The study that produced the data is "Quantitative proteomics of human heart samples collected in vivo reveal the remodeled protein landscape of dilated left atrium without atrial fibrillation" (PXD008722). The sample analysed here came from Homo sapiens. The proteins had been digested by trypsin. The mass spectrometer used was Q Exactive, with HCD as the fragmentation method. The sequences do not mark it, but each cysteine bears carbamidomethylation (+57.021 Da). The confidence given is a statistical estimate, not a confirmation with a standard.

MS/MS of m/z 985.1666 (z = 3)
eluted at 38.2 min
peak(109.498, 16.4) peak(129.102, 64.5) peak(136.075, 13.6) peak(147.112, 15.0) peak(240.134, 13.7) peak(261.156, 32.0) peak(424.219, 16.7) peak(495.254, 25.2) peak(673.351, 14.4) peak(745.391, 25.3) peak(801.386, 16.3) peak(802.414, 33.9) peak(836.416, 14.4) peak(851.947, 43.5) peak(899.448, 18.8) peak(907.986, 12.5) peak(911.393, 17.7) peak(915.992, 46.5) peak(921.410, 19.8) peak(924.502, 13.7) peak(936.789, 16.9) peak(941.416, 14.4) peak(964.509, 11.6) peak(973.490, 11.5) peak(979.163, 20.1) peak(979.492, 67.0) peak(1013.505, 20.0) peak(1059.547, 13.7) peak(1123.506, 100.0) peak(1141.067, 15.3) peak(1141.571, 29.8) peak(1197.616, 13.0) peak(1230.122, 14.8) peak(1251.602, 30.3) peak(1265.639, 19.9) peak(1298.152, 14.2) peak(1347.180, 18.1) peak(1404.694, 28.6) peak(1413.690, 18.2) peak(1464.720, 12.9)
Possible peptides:
1. KETSNLYKLQFHNVKPECLEAYNK 99%
Modifications: only the fixed ones
Calculated monoisotopic mass: 2952.4804 Da
Precursor error: -0.8 ppm
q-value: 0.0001
From protein: Protein NipSnap homolog 2 (NIPSNAP2, O75323)
Location: 68-91
Residues the ladder does not order: K1-E2, S4-N5, L9-F11, P16-E20
Matched peaks: y1-H2O+ 129.102, imm(Y) 136.075, y1+ 147.112, b2-H2O+ 240.134, y2+ 261.156, y3+ 424.219, y4+ 495.254, b6+ 673.351, b12++ 745.391, y13++ 801.386, b13++ 802.414, b7+ 836.416, b14++ 851.947, y22+++ 899.448, b15++ 915.992, b8+ 964.509, precursor-H2O+++ 979.163, precursor-NH3+++ 979.492, y17++ 1059.547, y9+ 1123.506, y18++ 1141.067, y18++ 13C 1141.571, y19++ 1197.616, b20++ 1230.122, y10+ 1251.602, b21++ 1265.639, y21++ 1298.152, b22++ 1347.180, y23-NH3++ 1404.694, y12+ 1464.720